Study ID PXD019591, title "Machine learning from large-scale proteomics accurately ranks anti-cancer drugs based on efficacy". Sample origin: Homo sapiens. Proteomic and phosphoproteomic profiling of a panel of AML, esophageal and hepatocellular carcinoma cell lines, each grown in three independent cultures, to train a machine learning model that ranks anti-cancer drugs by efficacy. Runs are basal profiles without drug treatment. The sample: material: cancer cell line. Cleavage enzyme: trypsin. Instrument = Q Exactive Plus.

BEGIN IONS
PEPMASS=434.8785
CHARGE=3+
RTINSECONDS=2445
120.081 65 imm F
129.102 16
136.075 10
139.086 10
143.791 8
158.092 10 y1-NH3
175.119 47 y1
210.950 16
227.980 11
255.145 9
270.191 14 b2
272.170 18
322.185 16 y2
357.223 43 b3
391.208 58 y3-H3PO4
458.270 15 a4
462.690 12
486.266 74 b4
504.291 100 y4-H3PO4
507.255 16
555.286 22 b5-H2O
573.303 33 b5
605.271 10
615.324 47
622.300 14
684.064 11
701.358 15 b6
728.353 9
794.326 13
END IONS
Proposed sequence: RLSESQLS[+79.9663]FR
Posterior probability: 0.99
Competing matches: none in contention
Modified residues: phosphorylation on S8
Calculated mass: 1301.6129 Da
Intensity explained: 69%
Bonds covered: 7 of 9
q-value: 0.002
Organism: Homo sapiens
Residues whose order the peaks leave open: R1-L2, L7-S8